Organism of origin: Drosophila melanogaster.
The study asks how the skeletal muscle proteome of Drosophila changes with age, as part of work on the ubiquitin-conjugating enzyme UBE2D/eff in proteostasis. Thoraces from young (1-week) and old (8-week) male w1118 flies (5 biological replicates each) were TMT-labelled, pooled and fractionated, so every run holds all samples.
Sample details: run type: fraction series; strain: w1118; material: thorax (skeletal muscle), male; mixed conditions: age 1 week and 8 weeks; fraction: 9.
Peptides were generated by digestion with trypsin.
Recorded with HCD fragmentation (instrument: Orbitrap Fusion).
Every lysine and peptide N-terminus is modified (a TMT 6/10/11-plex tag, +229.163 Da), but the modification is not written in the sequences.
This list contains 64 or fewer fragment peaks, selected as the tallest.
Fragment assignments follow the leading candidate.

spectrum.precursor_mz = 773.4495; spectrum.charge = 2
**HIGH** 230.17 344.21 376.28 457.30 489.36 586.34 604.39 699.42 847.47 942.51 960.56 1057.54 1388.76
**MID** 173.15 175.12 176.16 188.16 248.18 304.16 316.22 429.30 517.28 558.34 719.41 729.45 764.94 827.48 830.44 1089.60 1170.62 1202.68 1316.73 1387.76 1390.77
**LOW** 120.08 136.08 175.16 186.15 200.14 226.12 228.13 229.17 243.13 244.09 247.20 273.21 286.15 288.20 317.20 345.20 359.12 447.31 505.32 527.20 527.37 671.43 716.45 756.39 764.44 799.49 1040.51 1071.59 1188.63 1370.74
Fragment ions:
cleaved tag	230.17
y2	489.36
b3	586.34
b1	344.21
y1	376.28
b7	1057.54
y3	604.39
b6	942.51
b2	457.30
b4	699.42
y6	960.56
y5	847.47
y4	719.41
a2	429.30
a3	558.34
prec-NH3++	764.94
b5	827.48
y7	1089.60
a1	316.22
y8	1202.68
b8	1170.62
y5-NH3	830.44
b7-NH3	1040.51
a4	671.43
y7-H2O	1071.59
a5	799.49
prec-H2O++	764.44
int QD	244.09
int LE	243.13
int QDD	359.12
Likeliest peptide: NLELQDDLK
Certainty: very high
Molecular formula: C62[13C]8H118N14[15N]2O22; Monoisotopic mass: 1544.8816 Da; Mass error: +1.9 ppm; Intensity explained: 76%; Source protein: GM14169p (Mad1, Q95S25); Position in protein: 129-137; Species: Drosophila melanogaster; Precursor neutral mass: 1544.884 Da